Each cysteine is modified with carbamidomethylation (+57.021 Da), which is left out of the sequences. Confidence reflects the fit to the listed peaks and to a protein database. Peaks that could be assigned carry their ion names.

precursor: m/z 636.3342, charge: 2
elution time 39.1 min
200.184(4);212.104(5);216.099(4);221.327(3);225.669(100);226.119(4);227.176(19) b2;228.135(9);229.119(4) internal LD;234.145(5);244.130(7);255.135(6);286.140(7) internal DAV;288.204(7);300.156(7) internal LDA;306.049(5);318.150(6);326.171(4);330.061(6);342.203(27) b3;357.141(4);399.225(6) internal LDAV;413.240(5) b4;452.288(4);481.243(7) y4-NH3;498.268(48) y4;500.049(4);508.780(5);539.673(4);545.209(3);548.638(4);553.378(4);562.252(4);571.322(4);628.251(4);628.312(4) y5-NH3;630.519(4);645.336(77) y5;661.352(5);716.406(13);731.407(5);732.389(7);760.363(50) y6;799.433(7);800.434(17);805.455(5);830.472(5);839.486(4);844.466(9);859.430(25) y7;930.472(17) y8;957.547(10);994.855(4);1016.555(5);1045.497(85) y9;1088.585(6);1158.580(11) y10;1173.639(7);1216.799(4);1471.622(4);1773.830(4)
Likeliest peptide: ILDAVDFPPER
Posterior probability: 0.99
Alternatives: none close
Mods: none
Elemental formula: C58H90N14O18
Mass error: -1.5 ppm
Share of listed intensity explained: 54%
Backbone bonds with an ion: 7 of 10
Measured neutral mass: 1270.654 Da
Order taken from the database: P8-R11

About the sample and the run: Digested with trypsin. Mass spectrometer: Orbitrap Exploris 480. Fragmentation method: HCD.